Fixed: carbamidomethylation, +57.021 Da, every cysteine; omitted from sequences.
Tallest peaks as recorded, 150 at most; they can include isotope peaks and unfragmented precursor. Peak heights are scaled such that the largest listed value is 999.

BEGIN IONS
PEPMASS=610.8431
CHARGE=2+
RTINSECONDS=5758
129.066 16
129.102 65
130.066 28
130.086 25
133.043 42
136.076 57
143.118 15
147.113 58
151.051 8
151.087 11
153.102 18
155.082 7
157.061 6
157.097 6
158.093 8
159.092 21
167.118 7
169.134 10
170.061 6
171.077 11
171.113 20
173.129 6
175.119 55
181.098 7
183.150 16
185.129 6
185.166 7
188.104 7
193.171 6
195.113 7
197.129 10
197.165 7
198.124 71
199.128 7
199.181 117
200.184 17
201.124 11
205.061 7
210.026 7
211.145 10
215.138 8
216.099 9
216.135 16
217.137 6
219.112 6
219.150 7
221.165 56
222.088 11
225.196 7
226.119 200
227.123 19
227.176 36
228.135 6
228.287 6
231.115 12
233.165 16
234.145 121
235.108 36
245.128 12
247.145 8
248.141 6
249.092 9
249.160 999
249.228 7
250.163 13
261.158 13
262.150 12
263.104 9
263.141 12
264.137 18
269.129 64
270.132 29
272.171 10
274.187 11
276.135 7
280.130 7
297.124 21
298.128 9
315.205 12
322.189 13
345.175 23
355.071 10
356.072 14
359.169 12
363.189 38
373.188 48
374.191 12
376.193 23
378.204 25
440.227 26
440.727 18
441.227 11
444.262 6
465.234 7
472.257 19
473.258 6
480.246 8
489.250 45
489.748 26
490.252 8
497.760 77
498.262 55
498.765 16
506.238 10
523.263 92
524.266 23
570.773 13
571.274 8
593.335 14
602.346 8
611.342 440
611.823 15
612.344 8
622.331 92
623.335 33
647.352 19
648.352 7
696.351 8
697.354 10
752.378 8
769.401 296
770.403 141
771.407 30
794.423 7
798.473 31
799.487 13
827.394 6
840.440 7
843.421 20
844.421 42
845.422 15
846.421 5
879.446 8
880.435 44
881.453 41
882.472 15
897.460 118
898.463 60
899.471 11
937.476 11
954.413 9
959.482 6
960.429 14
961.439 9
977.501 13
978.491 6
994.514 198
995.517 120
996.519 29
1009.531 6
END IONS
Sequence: ILPQFVFNSR
Posterior probability: 0.99
Modified residues: none
Calculated mass: 1219.6713 Da
Precursor error: +0.2 ppm
Intensity explained: 37%
Cleavages seen: 8 of 9
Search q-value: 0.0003
Taxon: Bombyx mori
Precursor neutral mass: 1219.672 Da
Explained peaks: y1 (175.119), y2 (262.150), y3 (376.193), y4 (523.263), y5 (622.331), y6 (769.401), y7 (897.460), y8 (994.514), y8++ (497.760), b2 (227.176), y1-NH3 (158.093), y2-NH3 (245.128), y3-NH3 (359.169), y4-NH3 (506.238), y6-NH3 (752.378), y7-H2O (879.446), y7-NH3 (880.435), y7-H2O++ (440.227), y8-NH3++ (489.250), a2 (199.181), internal-PQF (373.188), internal-PQFV (472.257), a2 isotope (200.184), internal-PQF isotope (374.191), y7-H2O++ isotope (440.727), y7-H2O++ 2nd isotope (441.227), internal-PQFV isotope (473.258), y8-NH3++ isotope (489.748), y8-NH3++ 2nd isotope (490.252), y8++ isotope (498.262), y8++ 2nd isotope (498.765), y4 isotope (524.266), y5 isotope (623.335), y6 isotope (770.403), y6 2nd isotope (771.407), y7 isotope (898.463), y7 2nd isotope (899.471), y8 isotope (995.517), y8 2nd isotope (996.519)

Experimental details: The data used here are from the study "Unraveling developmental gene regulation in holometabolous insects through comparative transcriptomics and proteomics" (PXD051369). Sample origin: Bombyx mori. Sample details: material: whole animal; time: egg, freshly laid (white); stage: egg. Enzyme: trypsin. Which instrument and fragmentation? Orbitrap Exploris 480 and HCD.